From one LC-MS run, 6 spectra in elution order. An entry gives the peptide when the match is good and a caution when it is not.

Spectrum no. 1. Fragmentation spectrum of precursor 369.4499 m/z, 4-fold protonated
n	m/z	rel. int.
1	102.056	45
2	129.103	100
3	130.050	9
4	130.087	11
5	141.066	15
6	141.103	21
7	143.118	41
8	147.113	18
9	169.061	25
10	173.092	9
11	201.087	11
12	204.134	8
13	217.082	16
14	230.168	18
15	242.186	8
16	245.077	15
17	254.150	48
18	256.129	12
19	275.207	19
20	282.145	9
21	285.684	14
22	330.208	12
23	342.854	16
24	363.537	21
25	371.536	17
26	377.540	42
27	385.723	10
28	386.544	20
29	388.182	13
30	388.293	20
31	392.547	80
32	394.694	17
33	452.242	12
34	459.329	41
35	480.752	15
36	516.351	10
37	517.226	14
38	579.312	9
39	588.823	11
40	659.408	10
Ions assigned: none
Candidate: not identified

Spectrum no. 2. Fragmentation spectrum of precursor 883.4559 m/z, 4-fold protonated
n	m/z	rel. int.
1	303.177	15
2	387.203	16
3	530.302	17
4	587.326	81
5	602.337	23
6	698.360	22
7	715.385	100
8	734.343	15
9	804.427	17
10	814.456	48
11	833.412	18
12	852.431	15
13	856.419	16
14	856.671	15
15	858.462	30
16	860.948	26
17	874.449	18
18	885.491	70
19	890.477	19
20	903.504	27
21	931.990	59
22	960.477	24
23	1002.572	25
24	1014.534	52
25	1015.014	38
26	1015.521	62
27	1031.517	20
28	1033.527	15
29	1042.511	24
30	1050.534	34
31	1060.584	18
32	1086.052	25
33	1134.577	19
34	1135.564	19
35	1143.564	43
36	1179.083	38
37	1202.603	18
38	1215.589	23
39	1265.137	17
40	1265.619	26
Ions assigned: y2 303.177 | y4 530.302 | y5 587.326 | b5 602.337 | y6-NH3 698.360 | y6 715.385 | b7 804.427 | y7 814.456 | b17++ 858.462 | y8 885.491 | b8 903.504 | b18++ 931.990 | b9 1002.572 | y9 1014.534 | y18++ 1015.014 | b20-NH3++ 1015.521 | y19++ 1050.534 | y20++ 1086.052 | y21++ 1143.564 | y22++ 1179.083 | b23++ 1202.603 | y24++ 1265.137
Candidate: MK[Carbamidomethyl]SVVTTVVTAADAAGRFPSQNDLEAVQGNIQR
Estimated confidence: speculative, 35%
Could also be: [Carbamidomethyl]-MKSVVTTVVTAADAAGRFPSQNDLEAVQGNIQR (speculative, 25%); M[Carbamidomethyl]KSVVTTVVTAADAAGRFPSQNDLEAVQGNIQR (speculative, 10%)

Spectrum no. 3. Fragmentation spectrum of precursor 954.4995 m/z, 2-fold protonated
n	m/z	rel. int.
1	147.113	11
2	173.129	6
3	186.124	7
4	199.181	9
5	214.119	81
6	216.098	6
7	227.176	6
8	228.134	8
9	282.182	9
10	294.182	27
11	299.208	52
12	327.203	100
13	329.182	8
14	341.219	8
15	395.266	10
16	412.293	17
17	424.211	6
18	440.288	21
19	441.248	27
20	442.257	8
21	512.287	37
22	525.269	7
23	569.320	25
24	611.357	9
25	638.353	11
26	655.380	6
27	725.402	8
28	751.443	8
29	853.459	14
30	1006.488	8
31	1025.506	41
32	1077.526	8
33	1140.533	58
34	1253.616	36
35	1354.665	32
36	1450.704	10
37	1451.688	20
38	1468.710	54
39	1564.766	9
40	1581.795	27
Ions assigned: y1 147.113 | a3 186.124 | internal-II-CO 199.181 | b3 214.119 | internal-NT 216.098 | internal-II 227.176 | internal-IN 228.134 | y2 294.182 | a4 299.208 | b4 327.203 | internal-INT 329.182 | internal-IIN 341.219 | a5 412.293 | b5 440.288 | y3 441.248 | y4 512.287 | y5 611.357 | b7-NH3 638.353 | b7 655.380 | y6 725.402 | b8-NH3 751.443 | y7 853.459 | y9 1025.506 | y10 1140.533 | y11 1253.616 | y12 1354.665 | y13-NH3 1451.688 | y13 1468.710 | y14-NH3 1564.766 | y14 1581.795
Candidate: GGVIINTLN[Deamidated]GDQNVAFFK
Estimated confidence: firm, 99%
Modifications: deamidation on N9 | Elemental formula: C86H134N22O27

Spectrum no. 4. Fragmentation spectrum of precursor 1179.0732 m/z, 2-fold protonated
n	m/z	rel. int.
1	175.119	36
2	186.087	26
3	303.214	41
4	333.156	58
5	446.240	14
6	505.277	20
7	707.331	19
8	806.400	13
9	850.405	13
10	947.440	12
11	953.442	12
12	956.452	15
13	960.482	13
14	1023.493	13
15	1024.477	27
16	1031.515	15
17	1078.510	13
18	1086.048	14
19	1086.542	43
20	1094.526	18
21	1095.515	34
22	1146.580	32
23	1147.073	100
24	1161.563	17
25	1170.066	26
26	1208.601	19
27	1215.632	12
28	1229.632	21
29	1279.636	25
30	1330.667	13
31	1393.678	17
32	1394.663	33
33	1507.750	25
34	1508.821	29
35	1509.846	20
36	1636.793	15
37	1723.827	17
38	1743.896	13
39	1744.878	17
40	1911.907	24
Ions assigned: y1 175.119 | b2 186.087 | y2 303.214 | b3 333.156 | b4 446.240 | y4 505.277 | y6 707.331 | y7 806.400 | b8 850.405 | y18-H2O++ 947.440 | y8 953.442 | y18++ 956.452 | y9-CH4SO 960.482 | y9 1024.477 | y10-CH4SO 1031.515 | b10 1078.510 | y20++ 1086.542 | y10 1095.515 | parent-CH4SO++ 1147.073 | parent-H2O++ 1170.066 | y11 1208.601 | y12-CH4SO 1215.632 | y12 1279.636 | y13-CH4SO 1330.667 | y13 1394.663 | y14 1507.750 | y15 1636.793 | y16 1723.827 | y18 1911.907
Candidate: GQFISTSEIDALAAM[Oxidation]VSDSN[Deamidated]KR
Estimated confidence: firm, 99%
Modifications: oxidation on M15 and deamidation on N20 | Elemental formula: C98H161N27O38S

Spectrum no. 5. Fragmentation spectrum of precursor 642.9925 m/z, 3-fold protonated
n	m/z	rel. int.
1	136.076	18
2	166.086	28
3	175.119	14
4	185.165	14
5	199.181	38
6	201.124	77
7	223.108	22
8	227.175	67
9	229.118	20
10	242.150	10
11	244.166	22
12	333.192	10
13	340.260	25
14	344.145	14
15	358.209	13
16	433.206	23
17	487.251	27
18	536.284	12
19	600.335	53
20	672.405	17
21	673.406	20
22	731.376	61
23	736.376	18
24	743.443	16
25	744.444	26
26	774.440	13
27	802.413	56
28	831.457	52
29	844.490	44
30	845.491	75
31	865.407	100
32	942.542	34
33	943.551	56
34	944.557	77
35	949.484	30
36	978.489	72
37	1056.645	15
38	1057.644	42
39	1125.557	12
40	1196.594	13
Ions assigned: a2 185.165 | y2 244.166 | y3 358.209 | b7++ 433.206 | y4 487.251 | b4 536.284 | y5 600.335 | y6 731.376 | y7 802.413 | b7 865.407 | y8 949.484 | b8 978.489 | b9 1125.557 | b10 1196.594
Candidate: VLEH[Carbamidomethyl]AEEIFAMIENPK
Estimated confidence: tentative, 45%
Could also be: [Carbamidomethyl]-VLEHAEEIFAMIENPK (speculative, 10%); VLE[Carbamidomethyl]HAEEIFAMIENPK (speculative, 10%)

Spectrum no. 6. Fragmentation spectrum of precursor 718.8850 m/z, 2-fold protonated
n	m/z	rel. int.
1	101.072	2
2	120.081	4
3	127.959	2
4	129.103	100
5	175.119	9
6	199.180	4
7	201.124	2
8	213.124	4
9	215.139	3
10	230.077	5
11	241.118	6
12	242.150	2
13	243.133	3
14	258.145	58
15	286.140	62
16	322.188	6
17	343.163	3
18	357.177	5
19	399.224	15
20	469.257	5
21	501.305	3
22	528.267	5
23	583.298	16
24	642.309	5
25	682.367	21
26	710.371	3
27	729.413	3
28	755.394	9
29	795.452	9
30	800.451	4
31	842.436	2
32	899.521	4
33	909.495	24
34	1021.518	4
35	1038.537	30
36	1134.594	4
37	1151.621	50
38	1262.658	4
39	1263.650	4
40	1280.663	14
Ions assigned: imm F 120.081 | a1 129.103 | y1 175.119 | internal-EL-CO 215.139 | internal-EL 243.133 | a2 258.145 | b2 286.140 | y2 322.188 | internal-LEN 357.177 | b3 399.224 | y3 469.257 | b4 528.267 | y4 583.298 | b5 642.309 | y5 682.367 | parent-NH3++ 710.371 | b6 755.394 | y6 795.452 | y7 909.495 | y8-NH3 1021.518 | y8 1038.537 | y9-NH3 1134.594 | y9 1151.621 | y10 1280.663
Candidate: [Carbamidomethyl]-VELENLVNFFR
Estimated confidence: good, 85%
Modifications: carbamidomethylation on the N-terminus | Elemental formula: C66H101N17O19

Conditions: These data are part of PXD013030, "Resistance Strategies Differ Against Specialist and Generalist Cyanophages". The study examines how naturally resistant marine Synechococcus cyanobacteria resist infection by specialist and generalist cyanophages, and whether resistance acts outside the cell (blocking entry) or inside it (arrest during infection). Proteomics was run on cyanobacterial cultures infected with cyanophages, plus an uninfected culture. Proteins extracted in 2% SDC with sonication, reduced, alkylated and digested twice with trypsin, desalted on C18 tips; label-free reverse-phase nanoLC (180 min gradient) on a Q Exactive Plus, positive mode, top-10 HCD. Conditions of this sample: organism: Synechococcus; treatment: cyanophage infection. Digestion enzyme: trypsin. Fragmented using HCD.